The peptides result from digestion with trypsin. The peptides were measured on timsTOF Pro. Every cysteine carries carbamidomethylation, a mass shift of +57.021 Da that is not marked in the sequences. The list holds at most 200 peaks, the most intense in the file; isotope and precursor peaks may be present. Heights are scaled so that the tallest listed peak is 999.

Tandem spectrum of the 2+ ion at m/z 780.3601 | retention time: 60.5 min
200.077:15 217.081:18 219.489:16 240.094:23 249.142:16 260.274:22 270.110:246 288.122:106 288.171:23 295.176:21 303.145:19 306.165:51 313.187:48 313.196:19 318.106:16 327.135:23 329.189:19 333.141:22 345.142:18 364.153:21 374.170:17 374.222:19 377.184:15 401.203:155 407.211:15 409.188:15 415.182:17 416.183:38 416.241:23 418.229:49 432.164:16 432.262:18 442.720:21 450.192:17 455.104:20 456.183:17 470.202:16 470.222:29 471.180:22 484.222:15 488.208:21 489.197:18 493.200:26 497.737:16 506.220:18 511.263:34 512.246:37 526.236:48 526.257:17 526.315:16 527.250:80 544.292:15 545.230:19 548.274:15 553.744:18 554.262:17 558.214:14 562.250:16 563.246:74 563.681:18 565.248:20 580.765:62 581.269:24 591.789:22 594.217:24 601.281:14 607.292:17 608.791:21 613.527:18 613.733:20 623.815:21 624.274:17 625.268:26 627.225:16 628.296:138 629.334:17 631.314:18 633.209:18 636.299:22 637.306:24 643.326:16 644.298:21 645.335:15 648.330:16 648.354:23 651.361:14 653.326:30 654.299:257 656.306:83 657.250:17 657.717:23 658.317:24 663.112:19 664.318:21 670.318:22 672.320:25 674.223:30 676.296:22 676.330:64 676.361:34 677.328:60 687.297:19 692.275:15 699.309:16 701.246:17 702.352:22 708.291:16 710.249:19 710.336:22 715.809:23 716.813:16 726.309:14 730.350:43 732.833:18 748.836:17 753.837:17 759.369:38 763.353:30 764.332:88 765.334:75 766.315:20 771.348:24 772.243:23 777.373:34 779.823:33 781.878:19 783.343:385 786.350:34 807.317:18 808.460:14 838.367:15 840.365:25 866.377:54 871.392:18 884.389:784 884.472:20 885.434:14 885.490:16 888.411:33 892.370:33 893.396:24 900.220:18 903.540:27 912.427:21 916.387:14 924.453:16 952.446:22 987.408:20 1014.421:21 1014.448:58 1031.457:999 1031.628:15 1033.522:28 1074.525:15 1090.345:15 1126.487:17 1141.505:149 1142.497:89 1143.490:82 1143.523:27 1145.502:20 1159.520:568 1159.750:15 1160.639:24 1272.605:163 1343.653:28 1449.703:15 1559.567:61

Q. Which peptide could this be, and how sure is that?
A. DTALQFTEQGYMR (prob. 99%)

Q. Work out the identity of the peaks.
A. b2 = 217.081, b3-H2O = 270.110, b3 = 288.122, y2 = 306.165, ALQ internal = 313.187, QFT internal = 377.184, b4 = 401.203, y4 = 526.236, y10-NH3²⁺ = 628.296, a6 = 648.330, y5 = 654.299, b6-H2O = 658.317, y11²⁺ = 672.320, b6 = 676.330, b7-H2O = 759.369, y6-NH3 = 766.315, prec-H2O²⁺ = 771.348, b7 = 777.373, y6 = 783.343, y7-H2O = 866.377, y7 = 884.389, b8-H2O = 888.411, y8-NH3 = 1014.448, y8 = 1031.457, y9-H2O = 1141.505, y9 = 1159.520, y10 = 1272.605, y11 = 1343.653

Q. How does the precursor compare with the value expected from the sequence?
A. Theory gives m/z 780.3616; the error is then -1.9 ppm.

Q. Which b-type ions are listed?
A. b2, b3, b4, b6 and b7.